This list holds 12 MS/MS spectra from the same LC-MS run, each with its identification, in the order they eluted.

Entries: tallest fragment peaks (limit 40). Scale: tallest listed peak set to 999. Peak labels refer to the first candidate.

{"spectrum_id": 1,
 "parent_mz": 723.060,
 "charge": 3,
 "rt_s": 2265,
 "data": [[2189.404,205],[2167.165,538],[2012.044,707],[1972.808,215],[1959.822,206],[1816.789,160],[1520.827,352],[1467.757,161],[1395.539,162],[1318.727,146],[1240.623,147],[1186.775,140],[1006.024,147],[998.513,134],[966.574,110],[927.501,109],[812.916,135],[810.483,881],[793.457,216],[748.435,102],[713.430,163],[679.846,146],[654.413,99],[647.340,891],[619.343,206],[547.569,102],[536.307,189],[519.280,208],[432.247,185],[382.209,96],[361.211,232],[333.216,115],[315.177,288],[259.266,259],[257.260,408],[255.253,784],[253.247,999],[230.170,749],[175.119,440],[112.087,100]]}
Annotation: 112.087 = immonium R-NH3, 175.119 = y1, 230.170 = cleaved tag, 333.216 = a1, 361.211 = b1, 432.247 = b2, 519.280 = b3, 619.343 = a4, 647.340 = b4, 713.430 = y6, 793.457 = y7-NH3, 810.483 = y7, 1318.727 = y12-H2O, 1520.827 = y14, 2167.165 = precursor
Sequences that fit: {"(+229.16)-MASQPSANNARPPTVQIR": "probable"}
Chemical formula: C88[13C]4H156N29[15N]O28S
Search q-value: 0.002
Observed mass: 2166.158 Da

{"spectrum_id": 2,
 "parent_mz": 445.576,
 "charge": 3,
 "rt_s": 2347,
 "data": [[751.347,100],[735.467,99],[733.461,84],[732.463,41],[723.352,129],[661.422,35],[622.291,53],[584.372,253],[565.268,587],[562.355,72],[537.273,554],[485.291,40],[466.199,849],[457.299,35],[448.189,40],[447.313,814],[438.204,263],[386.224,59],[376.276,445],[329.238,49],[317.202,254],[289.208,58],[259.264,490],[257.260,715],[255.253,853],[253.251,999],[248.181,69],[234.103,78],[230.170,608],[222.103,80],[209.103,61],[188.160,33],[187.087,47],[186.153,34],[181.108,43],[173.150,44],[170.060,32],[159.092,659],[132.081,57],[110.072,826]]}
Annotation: 110.072 = immonium H, 159.092 = immonium W, 181.108 = int. HA-CO, 209.103 = int. HA, 230.170 = cleaved tag, 289.208 = a1, 317.202 = b1, 376.276 = y1, 438.204 = a2, 447.313 = y2, 448.189 = b2-H2O, 466.199 = b2, 537.273 = a3, 565.268 = b3, 584.372 = y3, 723.352 = a4, 751.347 = b4
Sequences that fit: {"[+229.1629]-SC[+45.9877]VWHAK[+229.1629]": "probable"}
Observed mass: 1333.706 Da

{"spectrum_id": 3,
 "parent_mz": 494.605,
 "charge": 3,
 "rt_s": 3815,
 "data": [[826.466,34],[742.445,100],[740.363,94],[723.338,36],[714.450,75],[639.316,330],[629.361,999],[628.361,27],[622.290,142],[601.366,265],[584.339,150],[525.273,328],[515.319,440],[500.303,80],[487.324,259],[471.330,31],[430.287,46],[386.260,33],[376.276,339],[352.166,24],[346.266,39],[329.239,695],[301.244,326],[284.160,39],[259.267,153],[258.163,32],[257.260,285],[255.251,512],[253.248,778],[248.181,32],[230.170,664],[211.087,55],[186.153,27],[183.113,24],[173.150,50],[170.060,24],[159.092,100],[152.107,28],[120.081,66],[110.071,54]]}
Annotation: 159.092 = immonium W, 230.170 = cleaved tag, 301.244 = a1, 329.239 = b1, 376.276 = y1, 487.324 = a2, 515.319 = b2, 525.273 = y2, 601.366 = a3, 622.290 = y3-NH3, 629.361 = b3, 639.316 = y3, 714.450 = a4, 723.338 = y4-NH3, 740.363 = y4, 742.445 = b4, 826.466 = b5-NH3
Sequences that fit: {"[+229.1629]-VWNLTNC[+45.9877]K[+229.1629]": "probable"}
Observed mass: 1480.793 Da

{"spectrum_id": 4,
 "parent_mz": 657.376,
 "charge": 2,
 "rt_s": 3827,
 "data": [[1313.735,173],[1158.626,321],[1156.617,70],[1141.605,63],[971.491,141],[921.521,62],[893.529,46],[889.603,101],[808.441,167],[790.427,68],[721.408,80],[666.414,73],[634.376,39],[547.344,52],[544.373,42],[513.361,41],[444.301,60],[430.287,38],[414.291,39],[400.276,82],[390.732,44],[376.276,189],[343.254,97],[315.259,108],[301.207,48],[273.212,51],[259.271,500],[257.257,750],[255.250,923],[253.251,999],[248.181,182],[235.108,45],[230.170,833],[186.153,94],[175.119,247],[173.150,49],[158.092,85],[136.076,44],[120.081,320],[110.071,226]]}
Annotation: 120.081 = immonium F, 158.092 = y1-NH3, 175.119 = y1, 230.170 = cleaved tag, 315.259 = a1, 343.254 = b1, 400.276 = b2, 547.344 = b3, 634.376 = b4, 721.408 = b5, 790.427 = b6-H2O, 808.441 = b6, 893.529 = a7, 921.521 = b7, 971.491 = y9, 1313.735 = precursor
Sequences that fit: {"(+229.16)-LGFSSSLFAR": "secure"}
Chemical formula: C58[13C]4H97N14[15N]O16
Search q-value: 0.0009
Observed mass: 1312.737 Da

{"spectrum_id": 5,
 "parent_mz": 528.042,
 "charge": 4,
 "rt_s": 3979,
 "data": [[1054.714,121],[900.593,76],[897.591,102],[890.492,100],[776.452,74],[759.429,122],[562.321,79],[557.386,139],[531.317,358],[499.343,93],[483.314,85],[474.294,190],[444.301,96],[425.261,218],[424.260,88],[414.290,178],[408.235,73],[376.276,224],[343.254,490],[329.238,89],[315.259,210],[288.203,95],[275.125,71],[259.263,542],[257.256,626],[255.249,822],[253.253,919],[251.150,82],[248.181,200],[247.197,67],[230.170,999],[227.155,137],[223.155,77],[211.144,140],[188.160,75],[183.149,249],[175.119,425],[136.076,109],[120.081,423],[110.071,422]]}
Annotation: 110.071 = immonium H, 120.081 = immonium F, 175.119 = y1, 230.170 = cleaved tag, 288.203 = y2, 315.259 = a1, 343.254 = b1, 408.235 = y3-NH3, 425.261 = y3, 474.294 = b2, 531.317 = b3, 562.321 = y4, 759.429 = b5, 776.452 = y6, 890.492 = y7
Sequences that fit: {"(+229.16)-LMGLDSP(+15.99)LFNTLHHIR": "probable", "(+229.16)-LM(+15.99)GLDSPLFNTLHHIR": "outside chance"}
Same sequence; the site is what is uncertain.
Chemical formula: C92[13C]4H154N25[15N]O25S
Observed mass: 2108.139 Da

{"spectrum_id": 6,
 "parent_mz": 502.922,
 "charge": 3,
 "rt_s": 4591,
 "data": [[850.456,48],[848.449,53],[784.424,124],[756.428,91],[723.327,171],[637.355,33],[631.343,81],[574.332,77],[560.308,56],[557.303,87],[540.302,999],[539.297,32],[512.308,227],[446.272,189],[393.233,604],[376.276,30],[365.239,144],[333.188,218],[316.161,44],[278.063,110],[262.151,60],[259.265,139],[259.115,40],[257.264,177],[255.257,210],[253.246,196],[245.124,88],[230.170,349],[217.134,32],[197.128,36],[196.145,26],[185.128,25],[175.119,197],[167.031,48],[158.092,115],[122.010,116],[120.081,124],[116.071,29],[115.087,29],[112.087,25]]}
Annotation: 112.087 = immonium R-NH3, 120.081 = immonium F, 158.092 = y1-NH3, 175.119 = y1, 185.128 = int. IA, 230.170 = cleaved tag, 245.124 = y2-NH3, 262.151 = y2, 278.063 = int. C[+45.9877]Q, 316.161 = y3-NH3, 333.188 = y3, 365.239 = a1, 393.233 = b1, 446.272 = y4, 512.308 = a2, 540.302 = b2, 557.303 = y5-NH3, 574.332 = y5, 637.355 = b3, 723.327 = y6, 756.428 = a4, 784.424 = b4
Sequences that fit: {"[+229.1629]-YFPFC[+45.9877]QIASR": "probable"}
Observed mass: 1505.744 Da

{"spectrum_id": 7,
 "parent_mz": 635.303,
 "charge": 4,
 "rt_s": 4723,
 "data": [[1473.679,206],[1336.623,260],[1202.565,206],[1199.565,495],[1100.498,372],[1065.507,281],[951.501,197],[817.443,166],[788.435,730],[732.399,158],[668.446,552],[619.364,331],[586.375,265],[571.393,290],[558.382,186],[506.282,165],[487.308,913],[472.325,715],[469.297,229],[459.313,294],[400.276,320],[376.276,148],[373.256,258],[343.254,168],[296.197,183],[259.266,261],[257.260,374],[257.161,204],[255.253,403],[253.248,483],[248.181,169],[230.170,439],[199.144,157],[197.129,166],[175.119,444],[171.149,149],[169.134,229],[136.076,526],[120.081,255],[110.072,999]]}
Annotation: 110.072 = immonium H, 136.076 = immonium Y, 169.134 = int. PV-CO, 171.149 = int. VV-CO, 175.119 = y1, 197.129 = int. PV, 199.144 = int. VV, 230.170 = cleaved tag, 257.161 = y2-NH3, 296.197 = int. PVV, 343.254 = b1, 373.256 = y3, 400.276 = b2, 459.313 = a3, 469.297 = b3-H2O, 472.325 = y4, 487.308 = b3, 558.382 = a4, 571.393 = y5, 586.375 = b4, 668.446 = y6, 788.435 = b6, 817.443 = y7, 951.501 = b7, 1065.507 = y9, 1100.498 = b8, 1199.565 = b9, 1202.565 = y10, 1336.623 = b10, 1473.679 = b11
Sequences that fit: {"[+229.1629]-LGSVSDYC[+45.9877]VHHC[+45.9877]VC[+45.9877]PVVVVR": "probable"}
Observed mass: 2537.183 Da

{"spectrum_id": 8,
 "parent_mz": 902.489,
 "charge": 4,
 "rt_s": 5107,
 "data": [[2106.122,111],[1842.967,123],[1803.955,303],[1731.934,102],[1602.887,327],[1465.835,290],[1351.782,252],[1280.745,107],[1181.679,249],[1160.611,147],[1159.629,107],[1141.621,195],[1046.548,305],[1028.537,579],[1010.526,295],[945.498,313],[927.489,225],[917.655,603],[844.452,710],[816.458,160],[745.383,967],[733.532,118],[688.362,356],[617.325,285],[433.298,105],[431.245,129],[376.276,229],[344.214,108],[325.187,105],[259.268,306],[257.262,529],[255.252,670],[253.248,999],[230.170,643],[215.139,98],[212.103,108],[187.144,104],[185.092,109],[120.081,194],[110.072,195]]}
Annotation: 110.072 = immonium H, 120.081 = immonium F, 187.144 = int. TL-CO, 215.139 = int. TL, 230.170 = cleaved tag, 344.214 = b1, 376.276 = y1, 431.245 = b2, 617.325 = b3, 688.362 = b4, 733.532 = y2, 745.383 = b5, 816.458 = a6, 844.452 = b6, 917.655 = y4, 927.489 = b7-H2O, 945.498 = b7, 1028.537 = b8-H2O, 1046.548 = b8, 1141.621 = b9-H2O, 1159.629 = b9, 1181.679 = y6, 1280.745 = y7, 1351.782 = y8, 1465.835 = y9, 1602.887 = y10, 1731.934 = y11, 1842.967 = y12-NH3, 2106.122 = y14
Sequences that fit: {"[+229.1629]-NSWAGVTTLQTLFVQEHNAVC[+45.9877]DALK[+229.1629]K[+229.1629]": "probable"}
Observed mass: 3605.927 Da

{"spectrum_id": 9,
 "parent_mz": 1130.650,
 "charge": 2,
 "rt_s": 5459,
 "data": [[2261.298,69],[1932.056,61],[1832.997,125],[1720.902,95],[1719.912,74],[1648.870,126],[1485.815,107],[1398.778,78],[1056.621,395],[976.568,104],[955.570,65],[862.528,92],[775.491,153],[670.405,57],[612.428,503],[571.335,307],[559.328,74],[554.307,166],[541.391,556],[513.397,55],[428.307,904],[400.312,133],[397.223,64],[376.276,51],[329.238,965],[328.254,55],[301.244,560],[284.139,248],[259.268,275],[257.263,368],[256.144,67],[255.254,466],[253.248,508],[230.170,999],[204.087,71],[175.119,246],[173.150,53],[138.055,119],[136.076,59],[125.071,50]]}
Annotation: 136.076 = immonium Y, 175.119 = y1, 230.170 = cleaved tag, 256.144 = int. PW-CO, 284.139 = int. PW, 301.244 = a1, 329.238 = b1, 397.223 = int. PWL, 400.312 = a2, 428.307 = b2, 513.397 = a3, 541.391 = b3, 554.307 = y4-NH3, 571.335 = y4, 612.428 = b4, 670.405 = y5, 775.491 = b5, 862.528 = b6, 955.570 = y8, 976.568 = b8, 1056.621 = y9, 1398.778 = y13, 1485.815 = y14, 1648.870 = y15, 1719.912 = y16, 1720.902 = y16 isotope, 1832.997 = y17, 1932.056 = y18
Sequences that fit: {"(+229.16)-VVLAYSGGLDTSVVVPWLR": "secure"}
Chemical formula: C103[13C]4H171N24[15N]O28
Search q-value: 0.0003
Observed mass: 2259.285 Da

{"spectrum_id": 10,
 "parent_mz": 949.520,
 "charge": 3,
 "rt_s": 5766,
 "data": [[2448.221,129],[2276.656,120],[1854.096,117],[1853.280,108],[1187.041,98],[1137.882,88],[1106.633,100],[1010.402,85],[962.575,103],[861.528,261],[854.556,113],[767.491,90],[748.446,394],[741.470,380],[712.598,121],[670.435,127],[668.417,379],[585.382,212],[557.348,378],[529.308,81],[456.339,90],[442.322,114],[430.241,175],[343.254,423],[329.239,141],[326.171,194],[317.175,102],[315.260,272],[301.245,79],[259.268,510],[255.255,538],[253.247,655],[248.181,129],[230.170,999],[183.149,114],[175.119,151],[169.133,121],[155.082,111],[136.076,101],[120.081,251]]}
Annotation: 136.076 = immonium Y, 175.119 = y1, 230.170 = cleaved tag, 315.260 = a1, 343.254 = b1, 430.241 = y4, 456.339 = b2, 529.308 = y5, 585.382 = b3, 748.446 = b4, 861.528 = b5, 962.575 = b6, 1106.633 = b8
Sequences that fit: {"(+229.16)-LIEYITSGPVVSMAWEGVGVVPSAR": "probable"}
Chemical formula: C127[13C]4H209N30[15N]O37S
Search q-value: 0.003
Observed mass: 2845.538 Da

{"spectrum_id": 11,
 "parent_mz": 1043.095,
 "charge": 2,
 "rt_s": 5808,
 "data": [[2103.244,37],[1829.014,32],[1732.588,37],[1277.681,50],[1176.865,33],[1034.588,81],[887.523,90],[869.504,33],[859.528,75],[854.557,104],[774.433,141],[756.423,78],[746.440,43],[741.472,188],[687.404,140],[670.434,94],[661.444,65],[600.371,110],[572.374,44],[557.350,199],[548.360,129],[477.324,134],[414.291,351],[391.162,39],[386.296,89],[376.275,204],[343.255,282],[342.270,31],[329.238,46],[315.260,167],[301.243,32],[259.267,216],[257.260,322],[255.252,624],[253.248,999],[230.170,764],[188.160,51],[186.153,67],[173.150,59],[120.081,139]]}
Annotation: 120.081 = immonium F, 230.170 = cleaved tag, 315.260 = a1, 343.255 = b1, 376.275 = y1, 386.296 = a2, 391.162 = int. FEN, 414.291 = b2, 477.324 = y2, 548.360 = y3, 572.374 = a3, 600.371 = b3, 661.444 = y4, 687.404 = b4, 746.440 = a5, 756.423 = b5-H2O, 774.433 = b5, 859.528 = a6, 869.504 = b6-H2O, 887.523 = b6, 1034.588 = b7, 1277.681 = b9
Sequences that fit: {"(+229.16)-LAWSSLFENFLATK(+229.16)": "secure"}
Chemical formula: C94[13C]8H155N19[15N]2O25
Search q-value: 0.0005
Observed mass: 2084.175 Da

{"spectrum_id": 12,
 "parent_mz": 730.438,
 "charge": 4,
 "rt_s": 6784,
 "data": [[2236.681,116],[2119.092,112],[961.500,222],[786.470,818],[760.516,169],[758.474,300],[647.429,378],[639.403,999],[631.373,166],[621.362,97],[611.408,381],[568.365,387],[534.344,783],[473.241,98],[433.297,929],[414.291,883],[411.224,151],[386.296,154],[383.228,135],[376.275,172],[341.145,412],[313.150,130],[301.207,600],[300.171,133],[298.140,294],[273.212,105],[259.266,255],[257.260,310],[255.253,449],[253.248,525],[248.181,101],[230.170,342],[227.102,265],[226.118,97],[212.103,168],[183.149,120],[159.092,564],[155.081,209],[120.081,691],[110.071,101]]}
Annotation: 120.081 = immonium F, 155.081 = int. PG, 159.092 = immonium W, 212.103 = int. PGG, 226.118 = int. PGA, 227.102 = int. EP, 230.170 = cleaved tag, 273.212 = a1, 298.140 = int. PEA, 300.171 = int. LW, 301.207 = b1, 341.145 = int. PGGE, 376.275 = y1, 386.296 = a2, 411.224 = int. LPEA, 414.291 = b2, 433.297 = y2, 534.344 = y3, 568.365 = b4, 611.408 = a5, 621.362 = int. PLPEAI, 639.403 = b5, 647.429 = y4, 758.474 = a6, 760.516 = y5, 786.470 = b6
Sequences that fit: {"(+229.16)-ALPGAFPGGEPLPEAILWLLLTGK(+229.16)": "probable"}
Chemical formula: C135[13C]8H226N28[15N]2O34
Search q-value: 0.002
Observed mass: 2917.723 Da

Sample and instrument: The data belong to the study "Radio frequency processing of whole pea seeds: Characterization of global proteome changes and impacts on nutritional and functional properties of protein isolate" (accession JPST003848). Organism of origin: Lathyrus oleraceus subsp. oleraceus. Sample details: material: seed protein isolate. Digestion protease: trypsin. Measured on Q Exactive.